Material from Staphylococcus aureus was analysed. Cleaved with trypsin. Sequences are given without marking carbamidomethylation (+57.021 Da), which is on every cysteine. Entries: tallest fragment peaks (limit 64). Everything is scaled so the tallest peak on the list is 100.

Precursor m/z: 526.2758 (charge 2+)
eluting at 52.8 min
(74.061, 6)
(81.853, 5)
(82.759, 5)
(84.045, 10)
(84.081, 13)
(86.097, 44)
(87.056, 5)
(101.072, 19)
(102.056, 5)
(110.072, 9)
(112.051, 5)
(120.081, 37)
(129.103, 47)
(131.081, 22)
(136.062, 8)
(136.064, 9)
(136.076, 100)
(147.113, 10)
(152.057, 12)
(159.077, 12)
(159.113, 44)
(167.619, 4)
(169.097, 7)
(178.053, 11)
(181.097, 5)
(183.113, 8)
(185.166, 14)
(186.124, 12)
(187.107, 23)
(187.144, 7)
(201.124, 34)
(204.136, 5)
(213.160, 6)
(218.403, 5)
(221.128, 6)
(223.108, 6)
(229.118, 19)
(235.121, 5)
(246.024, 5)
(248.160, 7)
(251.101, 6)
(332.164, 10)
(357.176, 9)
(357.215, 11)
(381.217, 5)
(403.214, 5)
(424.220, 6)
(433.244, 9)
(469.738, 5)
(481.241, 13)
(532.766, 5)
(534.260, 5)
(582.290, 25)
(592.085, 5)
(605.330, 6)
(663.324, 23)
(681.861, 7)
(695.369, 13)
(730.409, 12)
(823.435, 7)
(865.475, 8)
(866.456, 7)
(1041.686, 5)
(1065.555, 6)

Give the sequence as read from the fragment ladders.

The precursor's neutral mass is 1050.537 Da, given m/z 526.2758 and charge 2+.

y series, reading in from the C-terminus, initial value water plus a proton (19.018):
y1 147.113: +128.095 = K
y2 204.136: +57.023 = G
y4 424.220: +220.084 = a gap consistent with G + Y
y5 481.241: +57.021 = G
y6 582.290: +101.049 = T
y7 695.369: +113.079 = L/I
y8 823.435: +128.066 = Q
MH+ - last y ion: 228.11 = a gap consistent with D + L/I, or E + V, or M + P

b series, read from the N-terminus, beginning at a proton (1.007):
b2 229.118: +228.111 = a gap consistent with D + L/I, or E + V, or M + P
b3 357.176: +128.058 = Q

Combined: [gap 228.111]QLTG[gap 220.084]GK. These steps give only the mass of each gap. I and L are not distinguished.

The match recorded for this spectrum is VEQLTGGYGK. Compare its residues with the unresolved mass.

The gap of 228.111 is VE, calculated 228.111.
The gap of 220.084 is GY, calculated 220.085.
Calculated mass 1050.535 Da; observed 1050.537 Da.

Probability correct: 99%
Ion assignments: 74.061: immonium T | 84.045: immonium E-H2O | 84.081: immonium K-NH3 | 86.097: immonium L/I | 101.072: immonium Q | 102.056: immonium E | 129.103: y1-H2O | 136.076: immonium Y | 147.113: y1 | 186.124: y2-H2O | 187.107: y2-NH3 | 201.124: a2 | 204.136: y2 | 229.118: b2 | 357.176: b3 | 403.214: y8-H2O^2 | 424.220: y4 | 481.241: y5 | 582.290: y6 | 695.369: y7 | 823.435: y8